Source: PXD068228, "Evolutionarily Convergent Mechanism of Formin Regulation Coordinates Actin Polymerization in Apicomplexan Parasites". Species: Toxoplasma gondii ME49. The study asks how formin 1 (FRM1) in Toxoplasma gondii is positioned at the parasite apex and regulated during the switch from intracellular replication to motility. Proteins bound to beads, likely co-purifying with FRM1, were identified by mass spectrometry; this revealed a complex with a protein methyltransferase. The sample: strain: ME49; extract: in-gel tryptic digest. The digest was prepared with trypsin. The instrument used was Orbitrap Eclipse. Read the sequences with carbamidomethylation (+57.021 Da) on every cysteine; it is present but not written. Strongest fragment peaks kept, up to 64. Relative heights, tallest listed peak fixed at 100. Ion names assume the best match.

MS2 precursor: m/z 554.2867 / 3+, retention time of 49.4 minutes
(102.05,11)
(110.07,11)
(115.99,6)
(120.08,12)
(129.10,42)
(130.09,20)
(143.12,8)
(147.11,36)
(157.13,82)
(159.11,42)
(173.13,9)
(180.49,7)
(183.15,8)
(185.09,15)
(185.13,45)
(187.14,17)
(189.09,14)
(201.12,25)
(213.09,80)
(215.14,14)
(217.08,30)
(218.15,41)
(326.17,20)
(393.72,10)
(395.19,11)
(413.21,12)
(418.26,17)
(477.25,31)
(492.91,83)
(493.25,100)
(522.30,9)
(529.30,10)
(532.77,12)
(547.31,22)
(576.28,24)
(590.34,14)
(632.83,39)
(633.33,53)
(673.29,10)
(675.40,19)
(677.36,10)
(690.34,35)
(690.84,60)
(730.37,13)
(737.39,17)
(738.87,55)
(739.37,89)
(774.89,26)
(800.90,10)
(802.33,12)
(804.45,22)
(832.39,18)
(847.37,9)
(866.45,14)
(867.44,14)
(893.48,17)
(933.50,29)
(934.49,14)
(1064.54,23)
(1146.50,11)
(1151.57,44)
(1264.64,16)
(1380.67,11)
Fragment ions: y_1+ +K (147.11), y_2+ +A (218.15), y_4+ +SI (418.26), y_5+ +E (547.31), y_6+ +K (675.40), y_7+ +E (804.45), y_8+ +E (933.50), y_9+ +M (1064.54), y_9++ (532.77), y_10+ +S (1151.57), y_10++ (576.28), y_11+ +L (1264.64), y_11++ (632.83), y_12++ +D (690.34), y_13++ +P (738.87), y_13+++ (492.91), b_2+ +IA (185.13), y_1-H2O+ (129.10), y_1-NH3+ (130.09), y_2-NH3+ (201.12), y_5-H2O+ (529.30), y_7-H2O++ (393.72), a_2+ (157.13), int(PDL) (326.17), int(PDLS) (413.21), imm(E) (102.05), y_13+++ M+1 (493.25), y_11++ M+1 (633.33), y_13++ M+1 (739.37)
Match: IAPDLSMEEKESIAK [firm]
Mods: none
Calculated mass: 1659.8389 Da
Precursor error: -0.4 ppm
Matched intensity: 63%
Bonds covered: 12 of 14
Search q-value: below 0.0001
From protein: Dihydroorotate dehydrogenase (quinone), mitochondrial (TGME49_210790, A0A125YJK1)
Protein positions: 440-454
Precursor neutral mass: 1659.838 Da